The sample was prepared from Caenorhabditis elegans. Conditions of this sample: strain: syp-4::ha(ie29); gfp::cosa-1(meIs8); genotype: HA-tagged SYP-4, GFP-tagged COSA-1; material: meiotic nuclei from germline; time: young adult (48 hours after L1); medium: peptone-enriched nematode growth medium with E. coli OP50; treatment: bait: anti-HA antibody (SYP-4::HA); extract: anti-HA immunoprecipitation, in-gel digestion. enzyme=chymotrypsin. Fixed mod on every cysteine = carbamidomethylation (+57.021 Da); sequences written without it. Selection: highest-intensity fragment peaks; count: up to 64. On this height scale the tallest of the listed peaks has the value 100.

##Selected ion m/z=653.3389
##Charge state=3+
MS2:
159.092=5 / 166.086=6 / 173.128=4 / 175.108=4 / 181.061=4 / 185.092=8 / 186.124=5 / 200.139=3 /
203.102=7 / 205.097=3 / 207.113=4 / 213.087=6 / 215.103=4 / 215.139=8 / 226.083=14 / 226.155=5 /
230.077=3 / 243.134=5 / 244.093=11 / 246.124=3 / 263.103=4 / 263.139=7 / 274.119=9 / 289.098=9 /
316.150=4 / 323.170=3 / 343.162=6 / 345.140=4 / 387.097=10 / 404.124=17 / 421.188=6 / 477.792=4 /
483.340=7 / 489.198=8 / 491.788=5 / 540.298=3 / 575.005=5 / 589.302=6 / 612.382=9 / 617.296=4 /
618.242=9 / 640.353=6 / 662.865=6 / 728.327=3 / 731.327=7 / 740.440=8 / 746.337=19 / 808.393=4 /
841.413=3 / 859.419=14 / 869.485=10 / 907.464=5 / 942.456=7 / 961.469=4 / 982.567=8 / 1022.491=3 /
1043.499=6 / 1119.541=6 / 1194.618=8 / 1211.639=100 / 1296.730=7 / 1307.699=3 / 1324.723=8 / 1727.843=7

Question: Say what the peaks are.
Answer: 483.340 = b4, 612.382 = b5, 740.440 = b6, 869.485 = b7, 982.567 = b8, 491.788 = b8²⁺, 1211.639 = b10, 1324.723 = b11, 662.865 = b11²⁺, 1727.843 = b14, 540.298 = b9-NH3²⁺, 1194.618 = b10-NH3, 1307.699 = b11-NH3, 1296.730 = a11, 343.162 = int LND, 404.124 = int CQD

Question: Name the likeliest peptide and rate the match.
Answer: {"RVKVEQELNDICQDVL": "secure, 99%"}

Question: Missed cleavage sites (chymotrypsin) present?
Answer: 1 found, after L8.

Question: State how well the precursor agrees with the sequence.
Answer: Taking 653.3386 as the calculated m/z, the error equals +0.5 ppm.

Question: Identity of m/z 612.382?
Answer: You are looking at b5 at m/z 612.382, which corresponds to the first 5 residues (RVKVE), charge 1+.